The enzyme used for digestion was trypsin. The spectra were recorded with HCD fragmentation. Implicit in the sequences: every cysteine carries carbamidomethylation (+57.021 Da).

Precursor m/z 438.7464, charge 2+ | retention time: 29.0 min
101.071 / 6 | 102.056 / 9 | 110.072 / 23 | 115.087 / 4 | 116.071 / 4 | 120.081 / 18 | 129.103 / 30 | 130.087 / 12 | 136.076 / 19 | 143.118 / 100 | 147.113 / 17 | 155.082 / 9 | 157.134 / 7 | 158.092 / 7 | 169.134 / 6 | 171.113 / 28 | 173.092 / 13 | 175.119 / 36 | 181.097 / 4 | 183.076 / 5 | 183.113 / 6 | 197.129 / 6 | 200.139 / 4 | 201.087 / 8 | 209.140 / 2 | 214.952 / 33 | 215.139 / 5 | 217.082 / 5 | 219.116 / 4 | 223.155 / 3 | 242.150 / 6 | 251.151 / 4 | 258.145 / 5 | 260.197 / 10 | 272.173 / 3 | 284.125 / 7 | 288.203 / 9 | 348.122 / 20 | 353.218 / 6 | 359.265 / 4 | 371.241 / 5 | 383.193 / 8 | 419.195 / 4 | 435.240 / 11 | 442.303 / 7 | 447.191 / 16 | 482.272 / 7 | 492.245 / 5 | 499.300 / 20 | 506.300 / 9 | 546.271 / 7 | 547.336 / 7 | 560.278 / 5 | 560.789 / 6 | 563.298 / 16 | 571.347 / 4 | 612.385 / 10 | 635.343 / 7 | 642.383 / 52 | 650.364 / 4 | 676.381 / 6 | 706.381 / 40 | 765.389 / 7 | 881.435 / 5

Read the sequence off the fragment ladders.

For precursor m/z 438.7464 and charge 2+: neutral mass 875.478 Da.

The y series is read from the C-terminus and starts from water plus a proton (19.018):
y1 147.113: +128.095 = K
y2 260.197: +113.084 = L/I
y3 359.265: +99.068 = V
y4 506.300: +147.035 = M(+15.99)
y5 635.343: +129.043 = E
y6 706.381: +71.038 = A
Going from the last y ion to the whole peptide (MH+): 170.10 = a mass that would fit A + V, or G + L/I

b ladder as read from the N-terminus, with a proton (1.007) as the base:
b2 171.113: +170.106 = a mass that would fit A + V, or G + L/I
b3 242.150: +71.037 = A

Combined: {170.106}AEM[Oxidation]VLK. These steps give only the mass of each gap. Each L may be isoleucine.

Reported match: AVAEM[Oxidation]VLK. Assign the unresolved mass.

AV weighs 170.106, for the gap of 170.106.
Peptide mass: 875.479 Da (calculated).

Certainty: confident
Fragment matches:
147.113 → y1
260.197 → y2
359.265 → y3
506.300 → y4
635.343 → y5
706.381 → y6
171.113 → b2
242.150 → b3
129.103 → y1-H2O
130.087 → y1-NH3
442.303 → y4-CH4SO
571.347 → y5-CH4SO
642.383 → y6-CH4SO
143.118 → a2
348.122 → internal AEM[Oxidation]
447.191 → internal VAEM[Oxidation]
102.056 → imm(E)